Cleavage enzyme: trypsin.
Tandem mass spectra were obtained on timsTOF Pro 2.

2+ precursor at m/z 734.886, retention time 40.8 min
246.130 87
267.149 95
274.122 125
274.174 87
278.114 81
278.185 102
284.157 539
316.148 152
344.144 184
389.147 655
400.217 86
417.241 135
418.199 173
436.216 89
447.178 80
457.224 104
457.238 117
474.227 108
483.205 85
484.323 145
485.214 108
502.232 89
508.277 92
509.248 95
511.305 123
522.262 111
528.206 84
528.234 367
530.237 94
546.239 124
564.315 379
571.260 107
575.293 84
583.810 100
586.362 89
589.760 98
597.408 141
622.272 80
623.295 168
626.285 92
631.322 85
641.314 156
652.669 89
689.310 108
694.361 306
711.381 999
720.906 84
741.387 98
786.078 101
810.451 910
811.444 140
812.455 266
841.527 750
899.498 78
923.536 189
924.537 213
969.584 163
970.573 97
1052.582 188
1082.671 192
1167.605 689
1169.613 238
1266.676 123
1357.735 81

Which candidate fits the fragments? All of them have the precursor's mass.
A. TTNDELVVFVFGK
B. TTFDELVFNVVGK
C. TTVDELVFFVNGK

The answer is C. Matched ions (b and y): 1 for A, 1 for B and 9 for C.

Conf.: 0.99
Peak annotations: 417.241 = y4; 564.315 = y5 +F; 711.381 = y6 +F; 810.451 = y7 +V; 923.536 = y8 +L; 1052.582 = y9 +E; 1167.605 = y10 +D; 1266.676 = y11 +V; 546.239 = b5; 400.217 = y4-NH3; 694.361 = y6-NH3; 284.157 = b3-H2O; 528.234 = b5-H2O; 641.314 = b6-H2O; 274.174 = a3; 316.148 = int. TVD; 344.144 = int. VDE; 924.537 = y8 iso1